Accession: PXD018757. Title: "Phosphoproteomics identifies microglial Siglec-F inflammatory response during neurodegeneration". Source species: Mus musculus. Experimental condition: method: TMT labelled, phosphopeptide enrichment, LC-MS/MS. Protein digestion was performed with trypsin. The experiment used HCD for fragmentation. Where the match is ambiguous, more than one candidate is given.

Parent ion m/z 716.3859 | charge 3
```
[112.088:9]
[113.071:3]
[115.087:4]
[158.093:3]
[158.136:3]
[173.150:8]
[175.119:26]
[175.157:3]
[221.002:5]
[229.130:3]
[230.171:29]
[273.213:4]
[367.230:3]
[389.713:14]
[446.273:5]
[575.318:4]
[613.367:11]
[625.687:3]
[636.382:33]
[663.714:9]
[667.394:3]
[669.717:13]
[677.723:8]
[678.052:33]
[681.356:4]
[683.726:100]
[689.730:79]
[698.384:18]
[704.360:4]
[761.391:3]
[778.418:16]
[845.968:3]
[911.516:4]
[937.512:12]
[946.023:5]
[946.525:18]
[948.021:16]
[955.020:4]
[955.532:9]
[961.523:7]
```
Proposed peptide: (tmt)-HREGS(ph)PLK(tmt)EESLAR [near certain, 99%]
Formula: C83[13C]8H154N25[15N]2O30P
Theoretical neutral mass: 2146.1302 Da
Mass error: +2.7 ppm
Bond coverage: 6 of 13
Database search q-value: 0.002
Protein: Ermin (Ermn, Q5EBJ4)
Explained peaks:
```
[112.088:9] = immonium R-17
[113.071:3] = n/a
[115.087:4] = n/a
[158.093:3] = y1-17
[158.136:3] = n/a
[173.150:8] = n/a
[175.119:26] = y1
[175.157:3] = n/a
[221.002:5] = n/a
[229.130:3] = y2-17
[230.171:29] = cleaved tag
[273.213:4] = n/a
[367.230:3] = b1
[389.713:14] = b5-98^2
[446.273:5] = y4
[575.318:4] = y5
[613.367:11] = n/a
[625.687:3] = n/a
[636.382:33] = y9^2
[663.714:9] = n/a
[667.394:3] = n/a
[669.717:13] = n/a
[677.723:8] = n/a
[678.052:33] = n/a
[681.356:4] = n/a
[683.726:100] = precursor-98^3
[689.730:79] = n/a
[698.384:18] = n/a
[704.360:4] = y6
[761.391:3] = n/a
[778.418:16] = b5-98
[845.968:3] = b11-98^2
[911.516:4] = n/a
[937.512:12] = n/a
[946.023:5] = n/a
[946.525:18] = n/a
[948.021:16] = n/a
[955.020:4] = n/a
[955.532:9] = n/a
[961.523:7] = n/a
```